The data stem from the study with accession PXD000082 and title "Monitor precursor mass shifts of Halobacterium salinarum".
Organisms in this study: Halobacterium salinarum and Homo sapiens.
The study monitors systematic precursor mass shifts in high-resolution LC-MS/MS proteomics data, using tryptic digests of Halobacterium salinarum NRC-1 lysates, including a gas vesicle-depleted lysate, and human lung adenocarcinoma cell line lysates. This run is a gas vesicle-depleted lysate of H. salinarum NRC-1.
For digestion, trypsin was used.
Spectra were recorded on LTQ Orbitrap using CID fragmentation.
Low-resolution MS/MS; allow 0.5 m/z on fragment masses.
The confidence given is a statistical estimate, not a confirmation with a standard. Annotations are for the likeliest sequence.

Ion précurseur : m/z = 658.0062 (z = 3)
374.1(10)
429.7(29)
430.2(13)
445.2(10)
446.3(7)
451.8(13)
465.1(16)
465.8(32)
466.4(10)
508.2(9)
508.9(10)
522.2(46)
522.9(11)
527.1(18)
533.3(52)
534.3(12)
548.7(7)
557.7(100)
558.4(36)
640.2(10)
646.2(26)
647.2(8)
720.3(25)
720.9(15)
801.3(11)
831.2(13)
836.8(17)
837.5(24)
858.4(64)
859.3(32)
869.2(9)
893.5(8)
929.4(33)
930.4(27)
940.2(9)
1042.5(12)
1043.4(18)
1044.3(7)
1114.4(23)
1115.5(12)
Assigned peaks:
| m/z | ion |
|---|---|
| 533.3 | y5 |
| 646.2 | y6 +L |
| 858.4 | y8 +PD |
| 429.7 | y8^2 |
| 929.4 | y9 +A |
| 465.1 | y9^2 |
| 1042.5 | y10 +I |
| 640.2 | y12^2 +HV |
| 801.3 | y15^2 +ADH |
| 836.8 | y16^2 +A |
| 893.5 | y17^2 +L |
| 831.2 | b8 |
| 1043.4 | b10 +VI |
| 1114.4 | b11 +A |
| 557.7 | b11^2 |
| 720.3 | b14^2 +PDL |
| 548.7 | b11-H2O^2 |
| 522.2 | b10^2 or y10^2 |
| 534.3 | y5+i |
| 647.2 | y6+i |
| 859.3 | y8+i |
| 1044.3 | b10+i |
| 1115.5 | b11+i |
Leading candidate: DALAADHHVIAPDLPGFGR
ID confidence: confident
Not ruled out: none close
Mods: none; Formula: C88H134N26O26; Mass error: +0.3 ppm; Matched intensity: 69%; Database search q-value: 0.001; Neutral mass: 1970.997 Da; Termini: one end was not made by the enzyme